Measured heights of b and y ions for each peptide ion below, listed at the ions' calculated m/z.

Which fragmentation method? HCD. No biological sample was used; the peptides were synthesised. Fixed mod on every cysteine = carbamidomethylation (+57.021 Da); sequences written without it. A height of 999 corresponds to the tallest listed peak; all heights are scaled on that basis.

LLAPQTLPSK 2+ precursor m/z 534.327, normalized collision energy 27
<peaks>
147.11|13 y_1
227.18|850 b_2
234.14|14 y_2
298.21|279 b_3
331.20|175 y_3
337.20|16 y_6(2+)
385.72|896 y_7(2+)
395.27|3 b_4
421.24|526 y_8(2+)
444.28|33 y_4
477.78|14 y_9(2+)
523.32|2 b_5
545.33|66 y_5
624.37|20 b_6
673.39|64 y_6
737.46|25 b_7
770.44|999 y_7
834.51|2 b_8
841.48|772 y_8
954.56|85 y_9
</peaks>

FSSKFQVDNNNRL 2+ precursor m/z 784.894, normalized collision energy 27
<peaks>
235.11|69 b_2
288.20|36 y_2
322.14|24 b_3
402.25|55 y_3
450.23|217 b_4
516.29|79 y_4
560.28|20 y_9(2+)
597.30|360 b_5
624.33|323 y_10(2+)
630.33|470 y_5
667.84|582 y_11(2+)
711.36|297 y_12(2+)
719.35|149 b_12(2+)
725.36|181 b_6
745.36|611 y_6
824.43|174 b_7
844.43|537 y_7
939.46|148 b_8
972.49|729 y_8
1053.50|11 b_9
1119.55|999 y_9
1167.54|13 b_10
1247.65|53 y_10
1281.59|13 b_11
1334.68|72 y_11
</peaks>

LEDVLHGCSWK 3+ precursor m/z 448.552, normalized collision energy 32
<peaks>
147.11|292 y_1
243.13|179 b_2
333.19|125 y_2
358.16|60 b_3
387.67|793 y_6(2+)
420.22|111 y_3
444.21|368 y_7(2+)
457.23|34 b_4
493.75|177 y_8(2+)
551.26|422 y_9(2+)
580.25|113 y_4
615.78|347 y_10(2+)
637.28|999 y_5
774.34|869 y_6
887.42|313 y_7
986.49|39 y_8
1101.51|6 y_9
</peaks>

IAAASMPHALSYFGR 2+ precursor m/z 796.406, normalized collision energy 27
<peaks>
185.13|86 b_2
256.17|148 b_3
327.20|83 b_4
379.21|69 y_3
414.23|76 b_5
475.75|75 y_8(2+)
524.27|226 y_9(2+)
545.28|67 b_6
629.30|92 y_5
633.31|74 y_11(2+)
668.83|105 y_12(2+)
704.35|264 y_13(2+)
739.86|167 y_14(2+)
742.39|89 y_6
779.39|63 b_8
813.43|103 y_7
850.42|62 b_9
950.48|83 y_8
1047.54|999 y_9
1178.58|142 y_10
1265.61|191 y_11
1407.68|48 y_13
</peaks>

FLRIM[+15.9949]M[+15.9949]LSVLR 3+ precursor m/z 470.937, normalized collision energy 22
<peaks>
175.12|56 y_1
237.66|29 y_4(2+)
261.16|124 b_2
288.20|102 y_2
294.20|13 y_5(2+)
339.19|172 b_5(2+)
367.72|55 y_6(2+)
387.27|232 y_3
412.71|560 b_6(2+)
417.26|54 b_3
441.23|99 y_7(2+)
469.25|229 b_7(2+)
474.30|999 y_4
497.77|54 y_8(2+)
512.77|121 b_8(2+)
530.34|53 b_4
575.83|964 y_9(2+)
587.39|219 y_5
632.37|465 y_10(2+)
677.38|114 b_5
734.42|95 y_6
824.42|152 b_6
937.50|16 b_7
</peaks>

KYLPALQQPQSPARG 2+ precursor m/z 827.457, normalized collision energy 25
<peaks>
292.17|94 b_2
400.23|91 y_4
405.25|674 b_3
487.26|52 y_5
502.30|26 b_4
573.34|60 b_5
625.34|613 y_12(2+)
681.88|437 y_13(2+)
686.42|158 b_6
712.37|451 y_7
763.41|81 y_14(2+)
789.94|73 b_14(2+)
814.48|103 b_7
840.43|224 y_8
942.54|152 b_8
968.49|237 y_9
1081.57|78 y_10
1152.61|84 y_11
1249.66|999 y_12
1254.68|36 b_11
1362.75|64 y_13
</peaks>

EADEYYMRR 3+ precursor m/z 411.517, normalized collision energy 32
<peaks>
166.11|17 y_2(2+)
175.12|580 y_1
231.63|121 y_3(2+)
313.17|543 y_4(2+)
316.11|32 b_3
331.22|24 y_2
394.70|933 y_5(2+)
459.22|893 y_6(2+)
462.26|64 y_3
516.73|999 y_7(2+)
552.25|138 y_8(2+)
625.32|63 y_4
788.39|19 y_5
</peaks>